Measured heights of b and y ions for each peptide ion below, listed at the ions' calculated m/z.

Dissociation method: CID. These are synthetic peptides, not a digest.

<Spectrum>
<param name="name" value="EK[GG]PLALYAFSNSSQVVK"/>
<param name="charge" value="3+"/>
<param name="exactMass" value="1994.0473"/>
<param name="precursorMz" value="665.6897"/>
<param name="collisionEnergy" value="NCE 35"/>
<mzs>246.181 345.250 372.188 424.727 465.258 469.241 473.308 498.261 500.777 533.780 560.340 574.311 582.325 615.312 617.827 647.372 653.362 671.854 707.372 718.364 761.415 763.914 766.446 812.441 825.910 848.447 875.444 924.978 929.509 933.510 995.516 1000.546 1066.553</mzs>
<intensities>0.05 0.06 0.02 0.02 0.07 0.01 0.08 0.09 0.18 0.02 0.13 0.13 0.02 0.07 0.18 0.17 0.41 0.01 0.02 0.07 0.15 0.02 0.06 0.04 0.11 0.15 0.20 1.00 0.03 0.01 0.07 0.06 0.01</intensities>
<assignment>"y2+" "y3+" "b2+" "y8++" "b7++" "b3+" "y4+" "y9++" "b8++" "y10++" "y5+" "b9++" "b4+" "y11++" "b10++" "y6+" "b5+" "y12++" "y13++" "b12++" "y7+" "y14++" "b6+" "y15++" "b14++" "y8+" "b15++" "b16++" "b7+" "y16++" "y9+" "b8+" "y10+"</assignment>
</Spectrum>

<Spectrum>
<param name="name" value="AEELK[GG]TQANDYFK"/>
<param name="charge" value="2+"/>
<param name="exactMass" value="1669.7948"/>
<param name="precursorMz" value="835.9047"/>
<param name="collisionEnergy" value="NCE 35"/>
<mzs>294.181 330.130 443.214 457.245 457.733 493.251 493.733 550.273 572.271 607.786 614.801 671.344 685.352 686.314 689.318 735.865 757.352 762.852 786.399 800.386 885.410 914.458 985.495 986.458 1099.538 1214.565 1228.596 1341.680 1377.628 1470.722 1524.697</mzs>
<intensities>0.08 0.10 0.10 0.18 0.02 0.01 0.01 0.01 0.15 0.02 0.09 0.22 0.40 0.31 0.07 0.21 0.35 0.03 0.23 0.10 0.20 0.12 0.12 1.00 0.08 0.11 0.25 0.04 0.11 0.02 0.12</intensities>
<assignment>"y2+" "b3+" "b4+" "y3+" "b7++" "b8++" "y8++" "b9++" "y4+" "b10++" "y9++" "y10++" "b5+" "y5+" "b11++" "y11++" "y6+" "b12++" "b6+" "y12++" "y7+" "b7+" "b8+" "y8+" "b9+" "b10+" "y9+" "y10+" "b11+" "y11+" "b12+"</assignment>
</Spectrum>

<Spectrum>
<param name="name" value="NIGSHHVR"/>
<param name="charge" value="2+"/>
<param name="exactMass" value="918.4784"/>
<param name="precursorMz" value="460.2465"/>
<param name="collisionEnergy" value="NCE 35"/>
<mzs>175.119 228.134 274.187 285.156 318.172 346.683 372.188 373.191 403.225 411.246 509.247 548.305 635.337 646.306 692.359 745.374 805.443</mzs>
<intensities>0.14 0.15 0.15 0.04 0.03 0.45 0.07 0.03 0.19 0.17 0.07 0.15 0.11 0.10 1.00 0.13 0.06</intensities>
<assignment>"y1+" "b2+" "y2+" "b3+" "y5++" "y6++" "b4+" "b7++" "y7++" "y3+" "b5+" "y4+" "y5+" "b6+" "y6+" "b7+" "y7+"</assignment>
</Spectrum>

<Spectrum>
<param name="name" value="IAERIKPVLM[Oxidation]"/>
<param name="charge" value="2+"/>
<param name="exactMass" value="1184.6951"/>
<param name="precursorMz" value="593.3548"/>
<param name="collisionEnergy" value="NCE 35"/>
<mzs>185.128 279.137 404.756 436.773 454.290 470.272 475.258 501.294 510.832 536.813 583.356 603.353 711.451 716.438 808.504 907.572 1020.656</mzs>
<intensities>0.02 0.32 0.05 0.11 0.16 0.11 0.61 0.07 0.64 0.07 0.16 0.05 1.00 0.05 0.02 0.50 0.20</intensities>
<assignment>"b2+" "y2+" "b7++" "y7++" "b8++" "b4+" "y4+" "y8++" "b9++" "y9++" "b5+" "y5+" "b6+" "y6+" "b7+" "b8+" "b9+"</assignment>
</Spectrum>

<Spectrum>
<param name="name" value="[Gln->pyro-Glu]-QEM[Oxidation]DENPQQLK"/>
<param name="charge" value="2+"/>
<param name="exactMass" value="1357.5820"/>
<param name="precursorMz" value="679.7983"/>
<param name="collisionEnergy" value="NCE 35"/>
<mzs>260.197 388.255 503.144 516.314 559.761 613.367 632.187 727.410 746.230 843.283 856.452 971.479 1099.400 1212.484</mzs>
<intensities>0.12 0.35 0.19 0.07 0.10 1.00 0.60 0.65 0.37 0.01 0.06 0.13 0.21 0.20</intensities>
<assignment>"y2+" "y3+" "b4+" "y4+" "y9++" "y5+" "b5+" "y6+" "b6+" "b7+" "y7+" "y8+" "b9+" "b10+"</assignment>
</Spectrum>

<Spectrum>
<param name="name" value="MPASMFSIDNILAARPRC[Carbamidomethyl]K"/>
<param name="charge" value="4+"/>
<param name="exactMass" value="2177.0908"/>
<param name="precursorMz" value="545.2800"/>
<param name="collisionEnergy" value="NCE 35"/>
<mzs>187.437 229.101 239.471 263.150 286.829 300.138 324.524 358.703 362.218 387.170 394.221 400.233 429.740 438.575 463.245 476.270 486.282 505.280 518.210 554.303 560.297 597.983 599.846 624.659 626.994 650.673 657.359 665.279 678.002 683.024 713.901 716.398 752.311 757.417 809.908 830.951 865.395 896.471 939.987 975.506 980.422 1094.464</mzs>
<intensities>0.02 0.05 0.02 0.11 0.01 0.05 0.02 0.04 0.04 0.05 0.04 0.06 0.19 0.11 0.10 0.16 0.85 0.22 0.21 0.08 0.05 0.06 0.21 0.06 0.12 0.41 1.00 0.18 0.08 0.85 0.29 0.09 0.24 0.22 0.01 0.08 0.04 0.02 0.01 0.02 0.02 0.09</intensities>
<assignment>"y4+++" "b2+" "y5+++" "y6+++" "y7+++" "b3+" "y8+++" "y5++" "y9+++" "b4+" "y6++" "y10+++" "y7++" "y11+++" "y3+" "y12+++" "y8++" "y13+++" "b5+" "y14+++" "y4+" "y15+++" "y10++" "b17+++" "y16+++" "y17+++" "y11++" "b6+" "b18+++" "y18+++" "y12++" "y5+" "b7+" "y13++" "b15++" "y14++" "b8+" "y15++" "y16++" "y17++" "b9+" "b10+"</assignment>
</Spectrum>

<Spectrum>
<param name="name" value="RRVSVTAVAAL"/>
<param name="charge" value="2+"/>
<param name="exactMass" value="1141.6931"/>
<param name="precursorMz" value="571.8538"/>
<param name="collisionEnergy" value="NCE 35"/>
<mzs>203.139 274.176 313.210 350.217 385.735 435.269 470.788 493.803 506.307 545.329 598.378 699.426 770.463 869.532 940.569 986.599 1011.606</mzs>
<intensities>0.04 0.01 0.03 0.05 0.23 0.52 1.00 0.02 0.99 0.01 0.02 0.01 0.04 0.06 0.04 0.01 0.02</intensities>
<assignment>"y2+" "y3+" "b2+" "b6++" "b7++" "b8++" "b9++" "y10++" "b10++" "y6+" "b5+" "b6+" "b7+" "b8+" "b9+" "y10+" "b10+"</assignment>
</Spectrum>

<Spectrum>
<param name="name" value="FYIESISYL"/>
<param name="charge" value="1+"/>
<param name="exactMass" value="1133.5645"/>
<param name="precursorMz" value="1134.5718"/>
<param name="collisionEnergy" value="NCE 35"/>
<mzs>382.197 424.223 553.266 582.313 640.298 711.356 753.382 824.440 840.414 987.503 1003.477</mzs>
<intensities>0.03 0.10 0.31 0.10 0.27 0.20 0.56 0.12 0.32 0.03 1.00</intensities>
<assignment>"y3+" "b3+" "b4+" "y5+" "b5+" "y6+" "b6+" "y7+" "b7+" "y8+" "b8+"</assignment>
</Spectrum>